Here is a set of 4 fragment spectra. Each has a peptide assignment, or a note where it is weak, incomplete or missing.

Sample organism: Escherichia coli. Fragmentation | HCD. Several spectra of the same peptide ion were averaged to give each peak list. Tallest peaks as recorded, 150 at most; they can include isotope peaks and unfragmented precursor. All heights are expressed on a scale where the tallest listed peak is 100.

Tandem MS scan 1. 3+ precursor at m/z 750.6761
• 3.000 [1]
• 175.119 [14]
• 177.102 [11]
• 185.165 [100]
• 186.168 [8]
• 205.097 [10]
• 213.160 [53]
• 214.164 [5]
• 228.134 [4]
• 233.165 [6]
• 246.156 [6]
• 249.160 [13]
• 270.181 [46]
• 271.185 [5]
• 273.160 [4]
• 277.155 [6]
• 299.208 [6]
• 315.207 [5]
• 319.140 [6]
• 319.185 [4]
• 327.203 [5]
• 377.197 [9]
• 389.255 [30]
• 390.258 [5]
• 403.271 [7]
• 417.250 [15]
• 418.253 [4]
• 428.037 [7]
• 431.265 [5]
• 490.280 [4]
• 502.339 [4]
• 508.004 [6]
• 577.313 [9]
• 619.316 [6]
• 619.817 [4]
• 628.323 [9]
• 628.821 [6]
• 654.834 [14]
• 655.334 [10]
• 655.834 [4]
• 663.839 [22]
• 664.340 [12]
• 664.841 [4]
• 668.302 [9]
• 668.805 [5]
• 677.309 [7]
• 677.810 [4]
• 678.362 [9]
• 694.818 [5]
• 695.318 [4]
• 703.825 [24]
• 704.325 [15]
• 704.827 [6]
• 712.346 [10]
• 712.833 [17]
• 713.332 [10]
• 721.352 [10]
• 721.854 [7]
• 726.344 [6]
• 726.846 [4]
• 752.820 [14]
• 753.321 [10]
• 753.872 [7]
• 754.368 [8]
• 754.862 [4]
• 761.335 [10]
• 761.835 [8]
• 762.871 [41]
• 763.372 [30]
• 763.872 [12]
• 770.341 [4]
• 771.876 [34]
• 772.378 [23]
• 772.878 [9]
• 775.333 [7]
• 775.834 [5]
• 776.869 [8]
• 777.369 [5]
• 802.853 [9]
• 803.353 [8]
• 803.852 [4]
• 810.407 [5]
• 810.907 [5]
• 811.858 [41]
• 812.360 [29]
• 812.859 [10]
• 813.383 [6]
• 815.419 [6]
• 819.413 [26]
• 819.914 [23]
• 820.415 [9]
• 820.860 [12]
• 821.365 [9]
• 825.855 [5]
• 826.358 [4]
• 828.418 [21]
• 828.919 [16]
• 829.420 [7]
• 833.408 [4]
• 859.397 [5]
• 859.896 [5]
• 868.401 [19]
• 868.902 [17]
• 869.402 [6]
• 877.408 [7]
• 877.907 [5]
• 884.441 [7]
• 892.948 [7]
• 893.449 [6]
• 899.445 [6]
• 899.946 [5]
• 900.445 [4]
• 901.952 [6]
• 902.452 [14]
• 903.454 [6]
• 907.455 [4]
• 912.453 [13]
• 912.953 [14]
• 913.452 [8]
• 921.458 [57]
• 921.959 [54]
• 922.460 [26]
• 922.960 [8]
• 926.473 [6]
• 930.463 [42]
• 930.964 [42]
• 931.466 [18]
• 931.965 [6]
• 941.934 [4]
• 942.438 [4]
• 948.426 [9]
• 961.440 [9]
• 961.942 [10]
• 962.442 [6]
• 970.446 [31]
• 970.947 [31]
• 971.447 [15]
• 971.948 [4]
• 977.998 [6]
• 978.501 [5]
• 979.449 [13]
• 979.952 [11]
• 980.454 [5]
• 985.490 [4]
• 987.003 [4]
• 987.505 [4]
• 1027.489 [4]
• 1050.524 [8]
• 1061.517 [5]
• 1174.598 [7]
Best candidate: VLGFIT[+79.9663]DAGGRTS[+79.9663]HTSIMAR
Estimated probability: 50%
Alternative assignments: VLGFIT[+79.9663]DAGGRT[+79.9663]SHTSIMAR - 50%
Same sequence; the site is what is uncertain.
Assigned peaks (best match): 175.12 y1 | 177.10 int. GF-CO | 185.17 a2 | 186.17 a2 iso1 | 205.10 int. GF | 213.16 b2 | 214.16 b2 iso1 | 246.16 y2 | 270.18 b3 | 271.19 b3 iso1 | 377.20 y3 | 389.26 a4 | 390.26 a4 iso1 | 417.25 b4 | 418.25 b4 iso1 | 431.27 int. LGFI | 490.28 y4 | 577.31 y5 | 628.32 y12-H3PO4++ | 628.82 y12-H3PO4++ iso1 | 663.84 y13-H3PO4++ | 664.34 y13-H3PO4++ iso1 | 664.84 y13-H3PO4++ iso2 | 668.30 y12-H2O++ | 668.81 y12-H2O++ iso1 | 677.31 y12++ | 677.81 y12++ iso1 | 678.36 y6 | 703.83 y13-H2O++ | 704.33 y13-H2O++ iso1 | 704.83 y13-H2O++ iso2 | 712.83 y13++ | 713.33 y13++ iso1 | 721.35 y14-H3PO4++ | 721.85 y14-H3PO4++ iso1 | 761.34 y14-H2O++ | 761.84 y14-H2O++ iso1 | 770.34 y14++ | 811.86 y15-H3PO4++ | 812.36 y15-H3PO4++ iso1 | 812.86 y15-H3PO4++ iso2 | 815.42 y7 | 868.40 y16-H3PO4++ | 868.90 y16-H3PO4++ iso1 | 869.40 y16-H3PO4++ iso2 | 884.44 y8-H3PO4 | 941.93 y17-H3PO4++ | 942.44 y17-H3PO4++ iso1 | 970.45 y18-H3PO4++ | 970.95 y18-H3PO4++ iso1 | 971.45 y18-H3PO4++ iso2 | 971.95 y18-H3PO4++ iso3 | 985.49 y9-H3PO4

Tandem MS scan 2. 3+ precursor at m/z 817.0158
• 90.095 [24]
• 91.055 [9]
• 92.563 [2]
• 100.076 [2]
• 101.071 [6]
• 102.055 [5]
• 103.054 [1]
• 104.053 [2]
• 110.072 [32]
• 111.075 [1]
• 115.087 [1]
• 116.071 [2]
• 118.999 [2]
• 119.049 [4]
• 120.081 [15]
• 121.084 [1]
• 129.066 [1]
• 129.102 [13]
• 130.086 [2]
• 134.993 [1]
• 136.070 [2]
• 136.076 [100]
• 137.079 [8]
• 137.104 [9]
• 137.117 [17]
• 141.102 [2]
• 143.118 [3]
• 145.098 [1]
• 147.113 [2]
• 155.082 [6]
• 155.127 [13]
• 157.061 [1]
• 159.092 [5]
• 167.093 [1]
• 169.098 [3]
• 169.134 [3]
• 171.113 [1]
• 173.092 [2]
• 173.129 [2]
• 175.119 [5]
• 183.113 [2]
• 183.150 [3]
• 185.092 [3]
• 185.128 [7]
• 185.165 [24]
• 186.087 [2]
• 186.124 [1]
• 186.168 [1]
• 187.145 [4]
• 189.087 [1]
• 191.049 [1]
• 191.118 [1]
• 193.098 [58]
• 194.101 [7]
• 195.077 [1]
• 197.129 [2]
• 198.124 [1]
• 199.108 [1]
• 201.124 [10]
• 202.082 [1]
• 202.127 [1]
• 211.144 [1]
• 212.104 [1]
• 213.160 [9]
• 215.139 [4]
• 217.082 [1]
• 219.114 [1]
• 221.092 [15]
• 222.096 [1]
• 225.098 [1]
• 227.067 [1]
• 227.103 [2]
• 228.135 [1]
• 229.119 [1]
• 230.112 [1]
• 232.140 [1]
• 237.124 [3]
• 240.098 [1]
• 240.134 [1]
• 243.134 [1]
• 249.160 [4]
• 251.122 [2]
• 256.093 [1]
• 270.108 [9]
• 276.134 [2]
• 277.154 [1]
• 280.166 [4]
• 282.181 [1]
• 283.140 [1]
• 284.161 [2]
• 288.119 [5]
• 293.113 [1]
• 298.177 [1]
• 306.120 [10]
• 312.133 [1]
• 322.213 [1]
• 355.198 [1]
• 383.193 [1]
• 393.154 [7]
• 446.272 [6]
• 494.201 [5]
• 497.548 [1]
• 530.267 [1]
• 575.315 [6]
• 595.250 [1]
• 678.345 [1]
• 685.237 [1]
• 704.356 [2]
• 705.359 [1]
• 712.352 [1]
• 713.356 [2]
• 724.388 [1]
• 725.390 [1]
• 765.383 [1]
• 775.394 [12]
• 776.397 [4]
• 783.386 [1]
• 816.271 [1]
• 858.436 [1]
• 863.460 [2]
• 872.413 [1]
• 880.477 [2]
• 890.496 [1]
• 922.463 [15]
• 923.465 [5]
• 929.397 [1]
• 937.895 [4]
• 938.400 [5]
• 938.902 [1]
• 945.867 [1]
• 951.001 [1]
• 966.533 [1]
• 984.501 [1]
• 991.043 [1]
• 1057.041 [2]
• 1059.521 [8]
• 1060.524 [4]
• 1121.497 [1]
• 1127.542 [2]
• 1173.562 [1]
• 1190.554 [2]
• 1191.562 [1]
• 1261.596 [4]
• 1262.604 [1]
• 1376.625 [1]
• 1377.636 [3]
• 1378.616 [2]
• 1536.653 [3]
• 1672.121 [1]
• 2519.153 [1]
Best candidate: VLSCGN[+0.9840]GGSHC[+57.0215]DAMHFAEELTGR
Estimated probability: 99%
Calculated mass: 2448.0257 Da
Bond coverage: 13 of 22
Assigned peaks: 102.06 immonium E | 104.05 immonium M | 110.07 immonium H | 111.08 immonium H iso1 | 120.08 immonium F | 121.08 immonium F iso1 | 175.12 y1 | 185.17 a2 | 186.17 a2 iso1 | 202.08 int. GGS | 213.16 b2 | 232.14 y2 | 282.18 b3-H2O | 446.27 y4 | 530.27 y9++ | 575.32 y5 | 704.36 y6 | 705.36 y6 iso1 | 775.39 y7 | 776.40 y7 iso1 | 922.46 y8 | 923.47 y8 iso1 | 1059.52 y9 | 1060.52 y9 iso1 | 1190.55 y10 | 1191.56 y10 iso1 | 1261.60 y11 | 1262.60 y11 iso1 | 1376.63 y12 | 1536.65 y13

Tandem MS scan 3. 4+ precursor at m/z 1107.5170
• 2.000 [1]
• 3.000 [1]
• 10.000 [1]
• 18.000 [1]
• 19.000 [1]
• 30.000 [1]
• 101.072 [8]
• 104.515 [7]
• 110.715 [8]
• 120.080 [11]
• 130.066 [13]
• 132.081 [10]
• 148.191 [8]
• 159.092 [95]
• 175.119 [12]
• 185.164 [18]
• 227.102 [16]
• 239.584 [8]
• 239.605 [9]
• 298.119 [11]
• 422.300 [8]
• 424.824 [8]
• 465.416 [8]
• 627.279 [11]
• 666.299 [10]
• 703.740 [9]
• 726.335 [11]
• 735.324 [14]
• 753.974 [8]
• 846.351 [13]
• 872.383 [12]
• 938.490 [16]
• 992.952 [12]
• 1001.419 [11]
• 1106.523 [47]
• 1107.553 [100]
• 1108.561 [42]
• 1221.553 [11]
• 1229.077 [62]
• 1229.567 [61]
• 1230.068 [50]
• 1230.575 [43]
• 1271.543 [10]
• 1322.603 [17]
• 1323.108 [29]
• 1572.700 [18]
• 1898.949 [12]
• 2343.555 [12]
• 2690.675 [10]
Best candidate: VLPDN[+0.9840]TQAVIDESSWQWPEVFNWLQTAGNVEHHEMYR
Estimated probability: 45%
Alternative assignments: VLPDNTQAVIDESSWQWPEVFN[+0.9840]WLQTAGNVEHHEMYR - 10%; VLPDNTQAVIDESSWQWPEVFNWLQTAGN[+0.9840]VEHHEMYR - 5%
Same sequence; the site is what is uncertain.
Assigned peaks (best match): 101.07 immonium Q | 120.08 immonium F | 159.09 immonium W | 175.12 y1 | 185.16 a2 | 227.10 int. PE | 627.28 y10-H2O++ | 735.32 y5 | 872.38 y6 | 992.95 y16++ | 1001.42 y7 | 1229.08 y20++ | 1229.57 y20++ iso1 | 1230.07 y20++ iso2 | 1230.58 y20++ iso3 | 1271.54 y10

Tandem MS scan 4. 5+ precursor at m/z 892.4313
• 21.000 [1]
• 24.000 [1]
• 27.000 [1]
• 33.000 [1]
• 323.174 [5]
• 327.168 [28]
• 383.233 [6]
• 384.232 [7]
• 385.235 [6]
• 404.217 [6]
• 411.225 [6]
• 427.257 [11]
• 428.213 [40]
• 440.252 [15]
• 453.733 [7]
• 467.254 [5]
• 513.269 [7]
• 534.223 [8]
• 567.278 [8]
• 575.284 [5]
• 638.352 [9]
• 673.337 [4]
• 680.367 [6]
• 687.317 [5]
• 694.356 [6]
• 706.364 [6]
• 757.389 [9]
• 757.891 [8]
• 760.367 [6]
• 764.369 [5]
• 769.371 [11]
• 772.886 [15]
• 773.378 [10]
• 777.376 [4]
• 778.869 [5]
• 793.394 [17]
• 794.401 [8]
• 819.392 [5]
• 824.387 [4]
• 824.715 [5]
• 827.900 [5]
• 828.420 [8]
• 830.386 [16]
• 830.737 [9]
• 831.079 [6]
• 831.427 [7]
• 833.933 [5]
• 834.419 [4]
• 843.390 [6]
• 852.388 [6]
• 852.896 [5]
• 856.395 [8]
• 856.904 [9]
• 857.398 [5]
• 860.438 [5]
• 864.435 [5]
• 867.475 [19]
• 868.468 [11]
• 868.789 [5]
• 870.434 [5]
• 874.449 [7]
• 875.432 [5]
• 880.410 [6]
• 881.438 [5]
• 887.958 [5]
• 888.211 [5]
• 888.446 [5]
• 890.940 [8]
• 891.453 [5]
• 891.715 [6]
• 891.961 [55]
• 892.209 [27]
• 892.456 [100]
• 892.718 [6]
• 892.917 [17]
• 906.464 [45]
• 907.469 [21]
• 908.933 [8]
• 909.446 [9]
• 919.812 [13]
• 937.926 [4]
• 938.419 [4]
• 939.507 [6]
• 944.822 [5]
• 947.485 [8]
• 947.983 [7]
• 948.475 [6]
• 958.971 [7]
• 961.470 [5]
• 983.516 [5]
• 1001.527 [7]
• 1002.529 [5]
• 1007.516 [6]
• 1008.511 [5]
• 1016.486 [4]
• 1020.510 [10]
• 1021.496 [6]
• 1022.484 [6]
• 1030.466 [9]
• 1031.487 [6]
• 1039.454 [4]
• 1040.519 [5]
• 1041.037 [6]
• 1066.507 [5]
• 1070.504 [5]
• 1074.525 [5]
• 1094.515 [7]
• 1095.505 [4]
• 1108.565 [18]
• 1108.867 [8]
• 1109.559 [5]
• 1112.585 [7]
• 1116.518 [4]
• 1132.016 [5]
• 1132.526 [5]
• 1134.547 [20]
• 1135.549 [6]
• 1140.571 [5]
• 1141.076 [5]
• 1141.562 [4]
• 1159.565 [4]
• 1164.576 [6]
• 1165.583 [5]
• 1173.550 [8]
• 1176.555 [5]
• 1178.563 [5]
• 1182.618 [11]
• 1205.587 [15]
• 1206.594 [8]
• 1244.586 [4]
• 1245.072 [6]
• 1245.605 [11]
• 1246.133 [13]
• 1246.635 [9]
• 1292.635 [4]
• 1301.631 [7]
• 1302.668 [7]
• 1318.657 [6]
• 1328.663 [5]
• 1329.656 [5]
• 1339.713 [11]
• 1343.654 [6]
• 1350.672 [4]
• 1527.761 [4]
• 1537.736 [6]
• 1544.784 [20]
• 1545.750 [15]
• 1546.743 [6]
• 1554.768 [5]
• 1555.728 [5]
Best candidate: VGQIDGEAWHQFSQQYN[+0.9840]AQTQALLAQPEIANNPELYQEK
Estimated probability: 85%
Calculated mass: 4457.1200 Da
Bond coverage: 15 of 38
Assigned peaks: 404.22 y3 | 411.23 int. PEIA | 428.21 int. EIAN | 453.73 y7++ | 513.27 b5 | 567.28 y4 | 680.37 y5 | 764.37 y13-NH3++ | 772.89 y13++ | 773.38 y13++ iso1 | 827.90 y14-H2O++ | 828.42 y14-NH3++ | 856.40 b15++ | 856.90 b15++ iso1 | 857.40 b15++ iso2 | 888.45 y7-H2O | 906.46 y7 | 907.47 y7 iso1 | 937.93 b16++ | 938.42 b16++ iso1 | 1020.51 y8 | 1116.52 y9-H2O | 1134.55 y9 | 1135.55 y9 iso1 | 1205.59 y10 | 1206.59 y10 iso1 | 1245.07 b22++ | 1292.64 y23++ | 1301.63 b23++ | 1318.66 y11 | 1527.76 y13-NH3 | 1544.78 y13 | 1545.75 y27++